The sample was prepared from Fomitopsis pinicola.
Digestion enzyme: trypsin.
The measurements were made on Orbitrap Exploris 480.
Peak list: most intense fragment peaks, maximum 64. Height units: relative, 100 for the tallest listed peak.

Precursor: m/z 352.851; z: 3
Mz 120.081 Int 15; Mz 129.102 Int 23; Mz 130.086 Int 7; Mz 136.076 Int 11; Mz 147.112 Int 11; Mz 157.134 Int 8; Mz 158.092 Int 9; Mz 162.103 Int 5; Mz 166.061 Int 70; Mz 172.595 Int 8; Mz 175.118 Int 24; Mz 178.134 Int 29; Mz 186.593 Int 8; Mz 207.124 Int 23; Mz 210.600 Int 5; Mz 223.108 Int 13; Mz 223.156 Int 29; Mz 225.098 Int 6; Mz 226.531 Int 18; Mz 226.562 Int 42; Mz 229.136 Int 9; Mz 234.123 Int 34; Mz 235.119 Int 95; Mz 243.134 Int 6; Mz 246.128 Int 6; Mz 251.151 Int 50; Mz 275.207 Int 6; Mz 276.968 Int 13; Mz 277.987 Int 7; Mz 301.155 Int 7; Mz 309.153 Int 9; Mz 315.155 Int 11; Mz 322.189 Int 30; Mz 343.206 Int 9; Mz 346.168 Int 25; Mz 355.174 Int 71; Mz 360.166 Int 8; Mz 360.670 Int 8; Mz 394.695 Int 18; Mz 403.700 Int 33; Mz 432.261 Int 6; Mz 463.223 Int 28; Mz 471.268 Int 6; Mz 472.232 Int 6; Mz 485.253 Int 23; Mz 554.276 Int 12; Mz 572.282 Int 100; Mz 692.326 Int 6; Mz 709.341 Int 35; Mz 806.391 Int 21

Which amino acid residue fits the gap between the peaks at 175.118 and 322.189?
The step is 147.071; phenylalanine (F) has residue mass 147.068 and matches it.

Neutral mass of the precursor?
Using (m/z − 1.00728) × 3, the mass is 1055.531 Da.

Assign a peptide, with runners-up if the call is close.
LHPHSYFR - 99%

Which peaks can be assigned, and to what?
mz,ion
120.081,F immonium
136.076,Y immonium
158.092,y1-NH3
175.118,y1
207.124,int. HP-CO
223.156,a2
225.098,int. HS
235.119,int. HP
243.134,b4²⁺
251.151,b2
315.155,y7³⁺
322.189,y2
346.168,y5-H2O²⁺
355.174,y5²⁺
394.695,y6-H2O²⁺
403.700,y6²⁺
463.223,y7-H2O²⁺
472.232,y7²⁺
485.253,b4
554.276,b5-H2O
572.282,y4
692.326,y5-NH3
709.341,y5
806.391,y6